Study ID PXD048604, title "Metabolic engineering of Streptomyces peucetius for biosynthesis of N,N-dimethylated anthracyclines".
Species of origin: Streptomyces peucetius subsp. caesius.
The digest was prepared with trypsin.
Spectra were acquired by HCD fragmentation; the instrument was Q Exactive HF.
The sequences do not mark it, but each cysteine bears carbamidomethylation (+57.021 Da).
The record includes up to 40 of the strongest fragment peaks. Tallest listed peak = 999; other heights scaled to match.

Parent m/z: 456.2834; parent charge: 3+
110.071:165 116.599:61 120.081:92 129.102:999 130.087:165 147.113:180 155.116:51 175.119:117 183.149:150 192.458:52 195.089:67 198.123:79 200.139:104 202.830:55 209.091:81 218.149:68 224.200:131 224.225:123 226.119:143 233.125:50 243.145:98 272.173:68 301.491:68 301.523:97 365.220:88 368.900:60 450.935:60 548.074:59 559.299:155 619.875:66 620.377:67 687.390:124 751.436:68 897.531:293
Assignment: KVNKPLKGHFAK
Assignment confidence: 0.98
Other possibilities: none found
Molecular formula: C64H107N19O14; Calculated mass: 1365.8245 Da; Bonds covered: 7 of 11; From protein: Large ribosomal subunit protein uL3 (rplC, A0ABY6IA71); Organism: Streptomyces peucetius; Observed mass: 1365.828 Da
Interpreted peaks: 110.071 is immonium H, 120.081 is immonium F, 129.102 is y(1)-H2O, 130.087 is y(1)-NH3, 147.113 is y(1), 200.139 is y(2)-H2O, 218.149 is y(2), 365.220 is y(3), 559.299 is y(5), 619.875 is y(11)++, 620.377 is y(11)++ M+1, 687.390 is y(6), 897.531 is y(8)